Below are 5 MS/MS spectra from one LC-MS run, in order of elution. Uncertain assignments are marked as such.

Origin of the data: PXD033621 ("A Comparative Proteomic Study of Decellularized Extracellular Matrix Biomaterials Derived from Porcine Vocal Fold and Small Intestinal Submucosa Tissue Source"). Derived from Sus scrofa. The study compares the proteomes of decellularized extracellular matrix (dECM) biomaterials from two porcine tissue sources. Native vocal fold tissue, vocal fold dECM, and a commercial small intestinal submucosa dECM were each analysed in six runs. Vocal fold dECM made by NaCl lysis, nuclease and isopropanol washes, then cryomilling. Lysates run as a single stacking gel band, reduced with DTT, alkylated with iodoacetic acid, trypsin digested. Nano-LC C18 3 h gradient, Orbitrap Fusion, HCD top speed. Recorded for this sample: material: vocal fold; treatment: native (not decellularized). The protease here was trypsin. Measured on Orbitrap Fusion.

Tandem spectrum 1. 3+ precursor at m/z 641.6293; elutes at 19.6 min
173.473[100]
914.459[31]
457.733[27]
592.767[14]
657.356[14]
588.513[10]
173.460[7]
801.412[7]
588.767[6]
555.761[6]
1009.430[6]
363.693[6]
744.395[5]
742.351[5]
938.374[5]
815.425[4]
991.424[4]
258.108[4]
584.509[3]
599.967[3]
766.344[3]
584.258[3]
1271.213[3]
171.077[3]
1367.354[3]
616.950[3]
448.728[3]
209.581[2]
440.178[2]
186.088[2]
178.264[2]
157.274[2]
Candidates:
1. DGPP[+15.9949]GPP[+15.9949]GSSGAP[+15.9949]GSP[+15.9949]GVSGPK | very weak, 30%
Ions assigned: int(P[+15.9949]GS) 258.108, y8-H2O++ 363.693, b5 440.178, y10-H2O++ 448.728, y10++ 457.733, y7 657.356, y17++ 742.351, y8 744.395, y9 801.412, y10 914.459, b11 938.374, b12-H2O 991.424, b12 1009.430

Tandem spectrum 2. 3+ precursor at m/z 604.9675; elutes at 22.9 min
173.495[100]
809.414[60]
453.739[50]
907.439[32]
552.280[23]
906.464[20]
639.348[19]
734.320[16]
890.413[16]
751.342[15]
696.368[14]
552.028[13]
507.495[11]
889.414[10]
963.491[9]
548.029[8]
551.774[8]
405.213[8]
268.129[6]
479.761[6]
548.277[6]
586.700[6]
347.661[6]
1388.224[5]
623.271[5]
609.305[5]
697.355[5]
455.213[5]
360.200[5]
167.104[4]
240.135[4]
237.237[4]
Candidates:
1. VGPP[+15.9949]GPSGNAGPP[+15.9949]GPP[+15.9949]GPAGK | very weak, 30%
Ions assigned: int(GPP[+15.9949]) 268.129, y9++ 405.213, y10++ 453.739, y7 639.348, y8 696.368, y9 809.414, b11-H2O 889.414, b11-NH3 890.413, y10 906.464, b11 907.439, y11 963.491

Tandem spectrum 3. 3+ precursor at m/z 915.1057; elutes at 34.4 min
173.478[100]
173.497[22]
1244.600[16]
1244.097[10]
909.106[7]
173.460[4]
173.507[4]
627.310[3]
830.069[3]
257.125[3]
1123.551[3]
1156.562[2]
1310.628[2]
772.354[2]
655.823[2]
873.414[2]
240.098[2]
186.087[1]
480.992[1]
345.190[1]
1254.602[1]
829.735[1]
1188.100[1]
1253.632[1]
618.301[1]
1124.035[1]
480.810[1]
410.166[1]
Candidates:
1. QGAP[+15.9949]GASGDRGPP[+15.9949]GPVGPP[+15.9949]GLTGPSGEP[+15.9949]GR | very weak, 35%
Ions assigned: b2 186.087, b3-NH3 240.098, b3 257.125, y3 345.190, b5-NH3 410.166, y13-H2O++ 618.301, y13++ 627.310, y14++ 655.823, y8 772.354, y27+++ 829.735, y27+++ 13C 830.069, y9 873.414, precursor-H2O+++ 909.106, y24++ 1123.551, y12 1156.562, y27++ 1244.097, y27++ 13C 1244.600, y13 1253.632, y14 1310.628

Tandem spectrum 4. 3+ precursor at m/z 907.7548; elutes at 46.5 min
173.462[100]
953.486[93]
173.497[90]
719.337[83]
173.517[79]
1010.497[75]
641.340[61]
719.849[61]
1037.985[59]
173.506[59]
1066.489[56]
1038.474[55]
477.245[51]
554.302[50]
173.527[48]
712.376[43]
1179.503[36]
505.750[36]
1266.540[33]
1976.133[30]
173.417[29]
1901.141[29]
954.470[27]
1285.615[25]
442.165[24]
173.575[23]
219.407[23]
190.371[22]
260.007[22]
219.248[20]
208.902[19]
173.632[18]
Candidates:
1. GFSGLQGPP[+15.9949]GP[+15.9949]P[+15.9949]GSP[+15.9949]GEQGPSGASGPAGPR | very weak, 20%
2. GFSGLQGP[+15.9949]P[+15.9949]GPP[+15.9949]GSP[+15.9949]GEQGPSGASGPAGPR | very weak, 20%
Ions assigned under the best match: y11++ 477.245, y12++ 505.750, y6 554.302, y7 641.340, y8 712.376, y16++ 719.337, y11 953.486, y12 1010.497, y23++ 1037.985, y24++ 1066.489

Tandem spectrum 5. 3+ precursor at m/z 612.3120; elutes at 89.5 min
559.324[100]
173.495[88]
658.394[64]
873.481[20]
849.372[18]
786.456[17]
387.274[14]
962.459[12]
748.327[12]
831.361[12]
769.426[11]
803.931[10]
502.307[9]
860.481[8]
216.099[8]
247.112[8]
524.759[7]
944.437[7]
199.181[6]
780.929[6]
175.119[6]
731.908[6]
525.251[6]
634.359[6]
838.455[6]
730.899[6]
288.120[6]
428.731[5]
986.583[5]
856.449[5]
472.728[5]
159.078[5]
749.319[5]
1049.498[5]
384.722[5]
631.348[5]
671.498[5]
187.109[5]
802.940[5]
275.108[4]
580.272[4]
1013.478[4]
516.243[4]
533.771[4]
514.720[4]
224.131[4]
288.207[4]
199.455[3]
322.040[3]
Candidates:
1. TGEC[+58.0055]K[+58.0055]ITLSQVGDVLR | moderate, 70%
Ions assigned: b2 159.078, y1 175.119, int(SQ) 216.099, b3 288.120, y2 288.207, y7-H2O++ 384.722, y3 387.274, y8-NH3++ 428.731, b8-H2O++ 472.728, y4 502.307, b9-H2O++ 516.243, b9++ 525.251, y5 559.324, b10-H2O++ 580.272, y6 658.394, b6 748.327, y7-NH3 769.426, y7 786.456, b7-H2O 831.361, b7 849.372, y8-NH3 856.449, y8 873.481, b8-H2O 944.437, b8 962.459, y9 986.583, b9 1049.498